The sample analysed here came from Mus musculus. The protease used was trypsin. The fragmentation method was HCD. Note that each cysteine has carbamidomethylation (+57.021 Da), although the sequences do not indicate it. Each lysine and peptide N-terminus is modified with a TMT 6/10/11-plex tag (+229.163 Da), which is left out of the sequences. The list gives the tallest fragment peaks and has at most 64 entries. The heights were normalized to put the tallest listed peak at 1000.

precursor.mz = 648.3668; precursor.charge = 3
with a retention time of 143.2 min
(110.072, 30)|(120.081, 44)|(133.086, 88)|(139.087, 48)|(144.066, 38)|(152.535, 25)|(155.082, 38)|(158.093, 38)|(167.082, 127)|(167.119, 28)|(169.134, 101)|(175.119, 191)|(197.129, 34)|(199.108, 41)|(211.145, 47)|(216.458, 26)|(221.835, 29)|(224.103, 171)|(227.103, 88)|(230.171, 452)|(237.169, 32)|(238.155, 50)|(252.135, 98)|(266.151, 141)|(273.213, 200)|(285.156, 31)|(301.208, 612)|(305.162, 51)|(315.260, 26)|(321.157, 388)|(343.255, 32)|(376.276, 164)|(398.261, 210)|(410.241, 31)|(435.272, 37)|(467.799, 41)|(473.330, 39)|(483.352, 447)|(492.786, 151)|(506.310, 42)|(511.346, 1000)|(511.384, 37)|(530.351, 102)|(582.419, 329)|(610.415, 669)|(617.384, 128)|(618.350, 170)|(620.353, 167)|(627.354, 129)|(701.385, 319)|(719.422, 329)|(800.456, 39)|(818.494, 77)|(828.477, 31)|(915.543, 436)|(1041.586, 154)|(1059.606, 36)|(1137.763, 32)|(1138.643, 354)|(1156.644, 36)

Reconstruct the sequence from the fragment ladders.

Charge 3+ and m/z 648.3668 put the neutral mass of the precursor at 1942.079 Da.

y ions: C-terminus first, starting mass water plus a proton (19.018):
y1 175.119: +156.101 = R
y3 435.272: +260.153 = a gap, perhaps F + L/I
y4 506.310: +71.038 = A
y5 620.353: +114.043 = N
y6 719.422: +99.069 = V
y7 818.494: +99.072 = V
y8 915.543: +97.049 = P
What is left from the last y ion to MH+: 1027.54 = unidentified residues

b series read N-terminus first; origin at a proton (1.007):
b1 301.208: +300.201 = A with the terminal +229.16
b2 398.261: +97.053 = P
b3 511.346: +113.085 = L/I
b4 610.415: +99.069 = V

Between the cleavages of b 610.415 and y 915.543, by the precursor mass: 418.14 = unidentified residues

Combined: APLV[418.14 Da]PVVNA[260.153 Da]R. These steps give only the mass of each gap. I and L are not distinguished.

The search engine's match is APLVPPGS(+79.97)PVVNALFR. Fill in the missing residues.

The gap of 418.14 is PPGS(+79.97), calculated 418.125.
The gap of 260.153 is LF, calculated 260.152.
Calculated mass 1942.064 Da; observed 1942.079 Da.

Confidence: 0.99
Fragment ions: 120.081 is F immonium, 155.082 is internal PG, 158.093 is y1-NH3, 169.134 is internal VP-CO, 175.119 is y1, 197.129 is internal VP, 211.145 is internal PL, 230.171 is intact tag, 252.135 is internal PPG, 273.213 is a1, 285.156 is internal VNA, 301.208 is b1, 305.162 is y2-NH3, 398.261 is b2, 410.241 is internal PVVN, 435.272 is y3, 483.352 is a3, 492.786 is y9-H3PO4 2+, 506.310 is y4, 511.346 is b3, 582.419 is a4, 610.415 is b4, 618.350 is y12-H3PO4 2+, 620.353 is y5, 719.422 is y6, 818.494 is y7, 915.543 is y8, 1041.586 is y10-H3PO4, 1138.643 is y11-H3PO4